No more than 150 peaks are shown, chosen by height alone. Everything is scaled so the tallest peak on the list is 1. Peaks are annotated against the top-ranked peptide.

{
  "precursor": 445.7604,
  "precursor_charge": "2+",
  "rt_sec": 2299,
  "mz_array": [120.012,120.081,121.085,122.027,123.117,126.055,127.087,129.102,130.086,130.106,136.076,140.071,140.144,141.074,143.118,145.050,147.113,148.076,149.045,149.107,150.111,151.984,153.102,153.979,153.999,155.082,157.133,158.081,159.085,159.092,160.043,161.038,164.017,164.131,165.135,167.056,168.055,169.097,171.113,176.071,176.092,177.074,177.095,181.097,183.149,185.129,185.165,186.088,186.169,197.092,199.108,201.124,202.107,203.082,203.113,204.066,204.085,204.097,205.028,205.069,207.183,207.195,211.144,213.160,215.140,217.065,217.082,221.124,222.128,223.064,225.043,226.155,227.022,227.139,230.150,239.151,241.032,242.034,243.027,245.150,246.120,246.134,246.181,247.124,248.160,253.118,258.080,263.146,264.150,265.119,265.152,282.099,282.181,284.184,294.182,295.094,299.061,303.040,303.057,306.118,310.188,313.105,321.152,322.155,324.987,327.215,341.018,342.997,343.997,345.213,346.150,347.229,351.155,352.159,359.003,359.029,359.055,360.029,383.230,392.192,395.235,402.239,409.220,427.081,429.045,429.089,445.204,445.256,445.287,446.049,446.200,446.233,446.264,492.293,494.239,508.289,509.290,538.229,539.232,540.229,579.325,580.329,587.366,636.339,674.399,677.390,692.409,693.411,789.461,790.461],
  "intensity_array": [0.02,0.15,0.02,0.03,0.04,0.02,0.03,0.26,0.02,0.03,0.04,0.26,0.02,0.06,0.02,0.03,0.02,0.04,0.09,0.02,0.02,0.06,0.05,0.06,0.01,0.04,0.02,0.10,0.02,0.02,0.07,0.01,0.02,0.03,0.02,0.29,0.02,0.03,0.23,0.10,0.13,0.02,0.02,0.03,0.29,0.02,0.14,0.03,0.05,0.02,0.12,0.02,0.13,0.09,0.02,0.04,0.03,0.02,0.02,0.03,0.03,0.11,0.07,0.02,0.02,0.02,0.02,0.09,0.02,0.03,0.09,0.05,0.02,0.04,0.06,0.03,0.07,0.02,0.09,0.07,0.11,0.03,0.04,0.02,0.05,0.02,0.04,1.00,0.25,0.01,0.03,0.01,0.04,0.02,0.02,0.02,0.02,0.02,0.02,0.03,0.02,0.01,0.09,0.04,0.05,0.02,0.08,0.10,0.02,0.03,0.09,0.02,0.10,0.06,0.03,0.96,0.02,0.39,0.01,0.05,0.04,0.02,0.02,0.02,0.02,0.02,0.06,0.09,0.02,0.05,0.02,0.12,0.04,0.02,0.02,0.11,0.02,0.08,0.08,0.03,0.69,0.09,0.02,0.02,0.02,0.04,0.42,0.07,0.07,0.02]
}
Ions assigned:
* 253.118 = y2
* 409.220 = y3
* 508.289 = y4
* 579.325 = y5
* 692.409 = y6
* 789.461 = y7
* 395.235 = y7^2
* 199.108 = b2
* 383.230 = b4
* 392.192 = y3-NH3
* 246.134 = y4-NH3^2
* 674.399 = y6-H2O
* 181.097 = b2-H2O
* 294.182 = b3-H2O
* 171.113 = a2
* 282.181 = internal PIA
* 327.215 = internal AVR
* 120.081 = immonium F
* 121.085 = immonium F+i
* 509.290 = y4+i
* 580.329 = y5+i
* 693.411 = y6+i
* 790.461 = y7+i
Assignment: TPIAVRFS
Reliability: 98%
Also possible: n/a
Formula: C41H67N11O11 | Monoisotopic mass: 889.5022 Da | Bonds covered: 6 of 7 | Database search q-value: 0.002 | Neutral mass: 889.506 Da | Order not fixed by the main ion series: F7-S8

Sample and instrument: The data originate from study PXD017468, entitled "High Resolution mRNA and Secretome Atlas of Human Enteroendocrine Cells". Source organism: Homo sapiens. Sample conditions: material: organoid conditioned medium; treatment: forskolin; dose: 10 µM; time: 24 h secretion after 5 days differentiation; extract: 10 kDa filtrate, endogenous peptides. Protease used: trypsin. The spectra come from Q Exactive HF, and fragmentation was by HCD.